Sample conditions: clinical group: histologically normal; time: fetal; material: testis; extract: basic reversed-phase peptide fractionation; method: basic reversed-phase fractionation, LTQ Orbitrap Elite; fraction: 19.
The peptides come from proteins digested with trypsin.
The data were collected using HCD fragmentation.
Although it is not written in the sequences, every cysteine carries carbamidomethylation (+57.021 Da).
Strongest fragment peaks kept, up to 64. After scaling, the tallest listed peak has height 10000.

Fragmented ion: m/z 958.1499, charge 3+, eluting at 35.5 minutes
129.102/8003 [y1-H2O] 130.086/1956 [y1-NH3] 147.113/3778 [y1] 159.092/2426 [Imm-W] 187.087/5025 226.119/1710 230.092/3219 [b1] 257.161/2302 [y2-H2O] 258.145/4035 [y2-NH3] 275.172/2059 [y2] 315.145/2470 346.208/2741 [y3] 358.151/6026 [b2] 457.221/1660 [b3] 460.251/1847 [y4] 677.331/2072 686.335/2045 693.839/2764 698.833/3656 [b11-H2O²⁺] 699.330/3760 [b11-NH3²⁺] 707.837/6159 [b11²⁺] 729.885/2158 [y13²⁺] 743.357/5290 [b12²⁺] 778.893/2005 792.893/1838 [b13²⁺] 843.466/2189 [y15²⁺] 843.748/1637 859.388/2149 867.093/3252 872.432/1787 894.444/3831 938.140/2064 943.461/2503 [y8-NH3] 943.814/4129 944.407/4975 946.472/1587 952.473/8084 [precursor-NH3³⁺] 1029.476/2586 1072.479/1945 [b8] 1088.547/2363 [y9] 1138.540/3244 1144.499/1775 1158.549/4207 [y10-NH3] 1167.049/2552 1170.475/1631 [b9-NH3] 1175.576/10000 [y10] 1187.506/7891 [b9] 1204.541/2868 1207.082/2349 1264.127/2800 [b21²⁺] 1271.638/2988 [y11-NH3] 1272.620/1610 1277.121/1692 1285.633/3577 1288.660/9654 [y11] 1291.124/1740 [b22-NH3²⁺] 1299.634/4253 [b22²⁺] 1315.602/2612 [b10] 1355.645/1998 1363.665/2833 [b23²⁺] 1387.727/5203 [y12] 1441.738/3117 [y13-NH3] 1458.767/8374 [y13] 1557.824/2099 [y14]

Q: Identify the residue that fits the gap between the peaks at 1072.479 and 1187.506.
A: With a residue mass of 115.027, aspartate (D) matches the gap of 115.027.

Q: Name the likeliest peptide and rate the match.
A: (carb)-WQVSREDQDKVAVLSQNRTENAQK, 99%

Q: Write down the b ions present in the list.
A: b1, b2, b3, b8, b9, b10, b11, b12, b13, b21, b22 and b23.